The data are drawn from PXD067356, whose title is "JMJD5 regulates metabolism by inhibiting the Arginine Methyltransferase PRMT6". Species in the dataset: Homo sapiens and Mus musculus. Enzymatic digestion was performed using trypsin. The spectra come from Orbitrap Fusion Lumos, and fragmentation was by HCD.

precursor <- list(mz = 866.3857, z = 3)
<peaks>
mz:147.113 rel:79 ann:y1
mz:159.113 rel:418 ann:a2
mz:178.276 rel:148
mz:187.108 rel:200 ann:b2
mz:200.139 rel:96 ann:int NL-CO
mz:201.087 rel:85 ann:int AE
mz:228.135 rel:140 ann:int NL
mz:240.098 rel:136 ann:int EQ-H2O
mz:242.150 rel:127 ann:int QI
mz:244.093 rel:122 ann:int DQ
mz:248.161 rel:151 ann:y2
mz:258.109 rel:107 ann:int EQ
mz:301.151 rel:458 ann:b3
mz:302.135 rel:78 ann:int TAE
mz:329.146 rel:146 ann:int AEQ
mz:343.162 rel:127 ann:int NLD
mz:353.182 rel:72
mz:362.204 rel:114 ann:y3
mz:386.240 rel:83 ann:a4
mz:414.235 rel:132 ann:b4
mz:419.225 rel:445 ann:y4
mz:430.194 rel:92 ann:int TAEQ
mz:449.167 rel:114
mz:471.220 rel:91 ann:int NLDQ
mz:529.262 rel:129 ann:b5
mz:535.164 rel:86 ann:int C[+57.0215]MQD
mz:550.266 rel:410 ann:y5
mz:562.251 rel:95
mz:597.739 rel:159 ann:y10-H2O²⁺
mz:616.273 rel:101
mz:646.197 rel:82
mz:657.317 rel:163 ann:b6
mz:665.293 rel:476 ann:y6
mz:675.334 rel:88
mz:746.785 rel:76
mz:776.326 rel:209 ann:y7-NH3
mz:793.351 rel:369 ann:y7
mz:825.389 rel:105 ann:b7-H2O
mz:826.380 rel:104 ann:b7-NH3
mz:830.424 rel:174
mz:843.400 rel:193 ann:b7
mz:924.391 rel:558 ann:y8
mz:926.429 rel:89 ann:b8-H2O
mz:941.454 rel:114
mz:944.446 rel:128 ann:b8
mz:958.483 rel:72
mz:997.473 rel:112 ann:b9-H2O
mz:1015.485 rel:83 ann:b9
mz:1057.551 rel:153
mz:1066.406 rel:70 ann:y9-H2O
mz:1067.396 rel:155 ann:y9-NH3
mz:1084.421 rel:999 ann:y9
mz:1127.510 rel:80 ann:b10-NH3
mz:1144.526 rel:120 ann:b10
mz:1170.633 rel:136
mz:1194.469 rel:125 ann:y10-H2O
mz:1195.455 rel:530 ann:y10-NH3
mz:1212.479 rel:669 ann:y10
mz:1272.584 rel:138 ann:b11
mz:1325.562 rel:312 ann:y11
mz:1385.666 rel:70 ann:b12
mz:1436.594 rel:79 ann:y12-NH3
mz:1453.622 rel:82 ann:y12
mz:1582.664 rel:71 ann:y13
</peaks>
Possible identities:
- SVNLDQWTAEQIQC[+57.0215]MQDMGNTK (99%)
Modified residues: carbamidomethylation on C14 | Calculated monoisotopic mass: 2596.1356 Da | Mass error: -0.1 ppm | Share of listed intensity explained: 88% | Cleavages seen: 20 of 21 | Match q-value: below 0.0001 | Protein's organism: Homo sapiens | Neutral mass: 2596.135 Da | Stretches of unproven order: S1-V2